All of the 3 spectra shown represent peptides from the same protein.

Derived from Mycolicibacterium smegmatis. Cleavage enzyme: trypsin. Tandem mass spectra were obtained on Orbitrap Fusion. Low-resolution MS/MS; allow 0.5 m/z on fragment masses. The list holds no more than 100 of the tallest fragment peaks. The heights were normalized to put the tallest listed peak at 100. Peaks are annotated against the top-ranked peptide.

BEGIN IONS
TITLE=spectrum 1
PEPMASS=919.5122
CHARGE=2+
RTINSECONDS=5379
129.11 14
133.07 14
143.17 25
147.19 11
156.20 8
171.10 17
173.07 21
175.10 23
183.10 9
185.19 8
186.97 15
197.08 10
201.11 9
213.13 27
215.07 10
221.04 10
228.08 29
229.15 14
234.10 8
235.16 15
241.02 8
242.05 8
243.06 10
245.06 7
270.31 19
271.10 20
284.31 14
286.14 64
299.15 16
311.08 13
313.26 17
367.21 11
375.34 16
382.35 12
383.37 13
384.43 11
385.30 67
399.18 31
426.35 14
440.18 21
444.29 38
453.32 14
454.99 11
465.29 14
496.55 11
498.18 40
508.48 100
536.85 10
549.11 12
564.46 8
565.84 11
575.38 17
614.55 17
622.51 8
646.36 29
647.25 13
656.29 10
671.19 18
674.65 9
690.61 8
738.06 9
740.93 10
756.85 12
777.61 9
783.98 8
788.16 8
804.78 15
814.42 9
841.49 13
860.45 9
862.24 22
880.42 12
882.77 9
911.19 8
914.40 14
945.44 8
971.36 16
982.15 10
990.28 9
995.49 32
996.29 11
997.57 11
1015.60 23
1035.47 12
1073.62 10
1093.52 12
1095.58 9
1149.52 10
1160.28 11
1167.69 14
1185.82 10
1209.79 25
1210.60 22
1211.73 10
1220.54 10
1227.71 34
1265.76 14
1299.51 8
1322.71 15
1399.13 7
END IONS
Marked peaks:
175.10 → y1
444.29 → y3
656.29 → y5
1015.60 → y8
508.48 → y8++
565.84 → y9++
1227.71 → y10
614.55 → y10++
862.24 → y15++
186.97 → b2
286.14 → b3
385.30 → b4
498.18 → b5
313.26 → y2-H2O
997.57 → y8-H2O
1322.71 → y11-H2O
367.21 → b4-H2O
Likeliest peptide: DAVVLLPDYPVPDLRR [99%]

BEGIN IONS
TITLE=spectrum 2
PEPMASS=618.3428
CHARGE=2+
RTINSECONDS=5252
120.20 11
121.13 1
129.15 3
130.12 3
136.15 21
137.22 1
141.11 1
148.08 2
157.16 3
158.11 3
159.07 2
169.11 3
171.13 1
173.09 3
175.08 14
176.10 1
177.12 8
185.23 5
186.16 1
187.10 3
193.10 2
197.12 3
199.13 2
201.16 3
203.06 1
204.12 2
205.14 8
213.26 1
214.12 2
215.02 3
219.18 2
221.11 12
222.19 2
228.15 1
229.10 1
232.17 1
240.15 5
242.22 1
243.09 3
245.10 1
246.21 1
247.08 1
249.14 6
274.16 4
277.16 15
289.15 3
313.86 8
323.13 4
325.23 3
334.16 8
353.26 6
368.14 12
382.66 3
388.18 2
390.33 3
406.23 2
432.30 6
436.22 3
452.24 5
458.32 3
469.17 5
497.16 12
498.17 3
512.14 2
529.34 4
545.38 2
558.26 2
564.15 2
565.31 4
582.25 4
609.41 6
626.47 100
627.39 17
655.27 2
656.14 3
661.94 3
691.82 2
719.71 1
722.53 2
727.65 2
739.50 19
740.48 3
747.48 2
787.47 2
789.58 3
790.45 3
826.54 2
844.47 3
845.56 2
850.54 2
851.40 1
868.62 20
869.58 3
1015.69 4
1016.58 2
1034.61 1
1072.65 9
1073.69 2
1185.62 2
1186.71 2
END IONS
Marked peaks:
175.08 → y1
274.16 → y2
458.32 → y4
529.34 → y5
626.47 → y6
313.86 → y6++
739.50 → y7
868.62 → y8
1015.69 → y9
1072.65 → y10
221.11 → b2
368.14 → b3
497.16 → b4
157.16 → y1-H2O
722.53 → y7-NH3
850.54 → y8-H2O
193.10 → a2
469.17 → a4
120.20 → imm F
498.17 → b4 isotope
627.39 → y6 isotope
740.48 → y7 isotope
851.40 → y8-H2O isotope
869.58 → y8 isotope
1016.58 → y9 isotope
1073.69 → y10 isotope
Likeliest peptide: YGFEIPAALVR [99%]

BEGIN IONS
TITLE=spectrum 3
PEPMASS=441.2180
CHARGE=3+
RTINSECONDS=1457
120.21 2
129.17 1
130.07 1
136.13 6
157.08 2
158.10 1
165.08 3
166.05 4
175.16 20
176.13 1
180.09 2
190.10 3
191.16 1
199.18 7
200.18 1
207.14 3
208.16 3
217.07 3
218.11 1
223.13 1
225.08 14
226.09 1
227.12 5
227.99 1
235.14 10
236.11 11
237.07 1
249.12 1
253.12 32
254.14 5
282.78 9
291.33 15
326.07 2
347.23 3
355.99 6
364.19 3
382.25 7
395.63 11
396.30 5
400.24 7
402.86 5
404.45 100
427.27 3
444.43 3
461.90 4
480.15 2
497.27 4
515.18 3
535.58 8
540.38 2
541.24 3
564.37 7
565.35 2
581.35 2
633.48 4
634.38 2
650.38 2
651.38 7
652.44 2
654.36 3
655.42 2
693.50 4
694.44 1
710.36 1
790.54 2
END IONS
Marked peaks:
175.16 → y1
444.43 → y3
291.33 → y4++
404.45 → y6++
461.90 → y7++
253.12 → b2
400.24 → b3
515.18 → b4
427.27 → y3-NH3
564.37 → y4-NH3
235.14 → b2-H2O
236.11 → b2-NH3
382.25 → b3-H2O
497.27 → b4-H2O
225.08 → a2
395.63 → y6-H2O++ or y6-NH3++
120.21 → imm F
565.35 → y4-NH3 isotope
Likeliest peptide: DHFDPEHLRR [99%]

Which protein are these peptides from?
Putative Rieske 2Fe-2S iron-sulfur protein MSMEG_6410/MSMEI_6242 (MSMEG_6410, A0R635).

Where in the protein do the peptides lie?
DHFDPEHLRR (62-71), DAVVLLPDYPVPDLRR (76-91), YGFEIPAALVR (389-399).

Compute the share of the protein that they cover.
They account for 37 of the protein's 518 residues (7%).